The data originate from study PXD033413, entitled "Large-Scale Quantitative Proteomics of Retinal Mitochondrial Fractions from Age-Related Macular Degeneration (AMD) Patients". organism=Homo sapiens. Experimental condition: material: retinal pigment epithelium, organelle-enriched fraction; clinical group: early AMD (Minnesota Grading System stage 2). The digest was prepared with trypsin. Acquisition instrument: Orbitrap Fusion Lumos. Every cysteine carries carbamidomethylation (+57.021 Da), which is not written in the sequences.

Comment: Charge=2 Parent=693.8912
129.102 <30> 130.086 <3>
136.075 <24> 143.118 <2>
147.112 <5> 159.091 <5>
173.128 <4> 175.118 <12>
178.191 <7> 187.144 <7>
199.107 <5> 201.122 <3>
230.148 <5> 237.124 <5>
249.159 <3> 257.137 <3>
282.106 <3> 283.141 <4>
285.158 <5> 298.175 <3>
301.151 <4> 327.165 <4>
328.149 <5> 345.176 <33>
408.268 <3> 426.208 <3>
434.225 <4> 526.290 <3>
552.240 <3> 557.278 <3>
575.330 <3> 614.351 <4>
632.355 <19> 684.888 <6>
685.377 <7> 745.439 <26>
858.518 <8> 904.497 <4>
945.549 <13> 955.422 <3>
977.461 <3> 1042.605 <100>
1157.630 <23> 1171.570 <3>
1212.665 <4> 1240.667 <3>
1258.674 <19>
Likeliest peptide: KTDPSILGGMIVR
Assignment confidence: 99%
Modifications: none
Molecular formula: C60H107N17O18S
Monoisotopic mass: 1385.7701 Da
Precursor mass error: -1.6 ppm
Intensity explained: 66%
Bond coverage: 9 of 12
Organism: Homo sapiens
Observed mass: 1385.768 Da
Stretches of unproven order: G9-V12
Labelled peaks:
173.128: SI-CO internal
175.118: y1
201.122: SI internal
230.148: b2
298.175: PSI internal
327.165: b3-H2O
328.149: b3-NH3
345.176: b3
575.330: y5
632.355: y6
684.888: prec-H2O²⁺
685.377: prec-NH3²⁺
745.439: y7
858.518: y8
945.549: y9
1042.605: y10
1157.630: y11
1212.665: b12
1240.667: y12-H2O
1258.674: y12